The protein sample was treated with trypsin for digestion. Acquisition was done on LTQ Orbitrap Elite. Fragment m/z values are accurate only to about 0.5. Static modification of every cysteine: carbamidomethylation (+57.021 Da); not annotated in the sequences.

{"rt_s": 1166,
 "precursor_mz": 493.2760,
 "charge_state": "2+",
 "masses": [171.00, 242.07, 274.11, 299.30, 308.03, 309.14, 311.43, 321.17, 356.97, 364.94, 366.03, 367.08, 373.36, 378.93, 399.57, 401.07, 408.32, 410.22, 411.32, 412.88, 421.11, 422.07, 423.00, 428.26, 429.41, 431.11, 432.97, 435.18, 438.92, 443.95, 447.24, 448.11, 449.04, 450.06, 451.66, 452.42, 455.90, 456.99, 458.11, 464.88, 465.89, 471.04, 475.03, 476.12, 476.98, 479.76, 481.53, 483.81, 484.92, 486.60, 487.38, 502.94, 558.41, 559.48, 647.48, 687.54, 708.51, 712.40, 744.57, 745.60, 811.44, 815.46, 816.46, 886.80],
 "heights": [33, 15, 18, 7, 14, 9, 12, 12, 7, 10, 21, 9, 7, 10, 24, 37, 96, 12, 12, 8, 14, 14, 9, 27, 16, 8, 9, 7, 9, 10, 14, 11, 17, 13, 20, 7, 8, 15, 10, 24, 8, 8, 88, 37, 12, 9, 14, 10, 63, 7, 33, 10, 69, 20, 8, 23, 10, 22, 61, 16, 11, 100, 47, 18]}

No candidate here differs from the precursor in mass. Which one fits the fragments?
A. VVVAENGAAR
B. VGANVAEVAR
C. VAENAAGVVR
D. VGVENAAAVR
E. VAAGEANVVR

(E)
b and y ions matched: 4 for A, 3 for B, 10 for C, 7 for D and 16 for E.

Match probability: 0.99
Peak assignments: b2+ 171.00, b3+ 242.07, y2+ 274.11, b4+ 299.30, y3+ 373.36, y8++ 408.32, b5-H2O+ 410.22, b5+ 428.26, y9++ 443.95, y4+ 487.38, y5+ 558.41, y5+ M+1 559.48, y6+ 687.54, b8+ 712.40, y7+ 744.57, y7+ M+1 745.60, b9+ 811.44, y8+ 815.46, y8+ M+1 816.46